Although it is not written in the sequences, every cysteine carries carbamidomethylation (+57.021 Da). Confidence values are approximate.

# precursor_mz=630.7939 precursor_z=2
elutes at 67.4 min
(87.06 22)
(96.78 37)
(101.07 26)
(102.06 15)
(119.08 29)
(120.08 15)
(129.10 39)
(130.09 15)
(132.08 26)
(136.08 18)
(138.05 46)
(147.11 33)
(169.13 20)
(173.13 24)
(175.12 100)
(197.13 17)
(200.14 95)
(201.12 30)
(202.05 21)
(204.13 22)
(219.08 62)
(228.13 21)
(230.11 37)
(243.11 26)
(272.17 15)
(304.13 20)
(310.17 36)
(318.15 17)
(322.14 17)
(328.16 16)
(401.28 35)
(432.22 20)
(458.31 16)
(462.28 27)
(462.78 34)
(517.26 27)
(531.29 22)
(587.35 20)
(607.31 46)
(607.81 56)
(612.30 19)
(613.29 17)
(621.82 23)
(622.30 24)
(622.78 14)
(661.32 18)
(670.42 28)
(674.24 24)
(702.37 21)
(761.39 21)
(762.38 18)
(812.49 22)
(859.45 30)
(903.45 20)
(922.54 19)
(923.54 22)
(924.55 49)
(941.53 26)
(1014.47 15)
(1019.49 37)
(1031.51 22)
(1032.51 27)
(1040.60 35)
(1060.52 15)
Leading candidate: GRDDDN[+0.9840]EAVIR (35%); alternatively none of these (65%)
Observed mass: 1259.573 Da
Identified fragments: 102.06 immonium E; 175.12 y1; 458.31 y4; 587.35 y5; 674.24 b6; 702.37 y6

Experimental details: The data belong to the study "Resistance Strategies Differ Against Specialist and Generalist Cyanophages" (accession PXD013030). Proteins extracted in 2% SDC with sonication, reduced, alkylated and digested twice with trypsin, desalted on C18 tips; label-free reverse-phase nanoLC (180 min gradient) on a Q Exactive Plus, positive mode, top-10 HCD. Experimental condition: organism: Synechococcus; treatment: cyanophage infection. Protease: trypsin. Fragmentation: HCD.